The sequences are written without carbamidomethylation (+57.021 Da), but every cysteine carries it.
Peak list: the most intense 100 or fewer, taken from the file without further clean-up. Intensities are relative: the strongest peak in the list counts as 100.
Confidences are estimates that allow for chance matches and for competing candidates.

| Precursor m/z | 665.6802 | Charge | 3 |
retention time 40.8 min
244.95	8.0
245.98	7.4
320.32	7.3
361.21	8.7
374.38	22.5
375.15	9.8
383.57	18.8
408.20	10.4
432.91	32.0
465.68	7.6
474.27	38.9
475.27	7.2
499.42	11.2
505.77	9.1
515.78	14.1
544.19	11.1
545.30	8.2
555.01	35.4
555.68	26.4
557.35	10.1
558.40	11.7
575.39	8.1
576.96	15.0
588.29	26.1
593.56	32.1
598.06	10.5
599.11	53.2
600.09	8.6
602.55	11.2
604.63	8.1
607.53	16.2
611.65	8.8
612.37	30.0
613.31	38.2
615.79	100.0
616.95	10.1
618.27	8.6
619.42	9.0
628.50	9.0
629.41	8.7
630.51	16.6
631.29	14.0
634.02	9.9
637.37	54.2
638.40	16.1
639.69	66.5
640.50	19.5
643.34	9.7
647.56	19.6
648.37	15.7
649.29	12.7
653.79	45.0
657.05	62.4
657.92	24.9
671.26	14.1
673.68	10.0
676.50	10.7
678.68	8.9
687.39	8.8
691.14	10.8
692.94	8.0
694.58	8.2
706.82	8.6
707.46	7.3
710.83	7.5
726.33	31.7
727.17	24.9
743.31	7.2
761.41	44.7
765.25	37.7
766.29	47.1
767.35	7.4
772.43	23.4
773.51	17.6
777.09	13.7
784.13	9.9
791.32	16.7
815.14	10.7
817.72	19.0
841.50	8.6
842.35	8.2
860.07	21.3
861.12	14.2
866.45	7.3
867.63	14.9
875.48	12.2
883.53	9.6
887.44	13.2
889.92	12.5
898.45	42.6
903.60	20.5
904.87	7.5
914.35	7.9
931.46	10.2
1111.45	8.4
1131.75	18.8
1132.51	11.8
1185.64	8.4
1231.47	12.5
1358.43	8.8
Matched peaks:
474.27,y4
637.37,y5
765.25,y6
432.91,y7++
555.01,y9++
612.37,y10++
726.33,y12++
898.45,y15++
772.43,b7
887.44,b8
615.79,b11++
761.41,b13++
875.48,b15++
866.45,b15-H2O++
475.27,y4 iso1
638.40,y5 iso1
Top candidate: SLPFVLDDPFVQYDLAR
Confidence in the match: confident
PTMs: none | Molecular formula: C94H139N21O27 | Theoretical neutral mass: 1994.0149 Da | Mass error: +1.9 ppm | Backbone bonds with an ion: 9 of 16 | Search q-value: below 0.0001 | Residues the ladder does not order: S1-L2, P3-V5, L6-D7, P9-F10, D14-L15, A16-R17

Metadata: The sample was taken from Eubacterium limosum. Conditions of this sample: strain: ATCC 8486; genome: CP019962.1; material: cells; treatment: gamma-butyrobetaine as growth substrate; dose: 50 mM; medium: defined anaerobic low salt medium. Proteolysis: trypsin. Instrument for these spectra: Orbitrap Fusion. Fragment masses are of low resolution, good to about 0.5 m/z.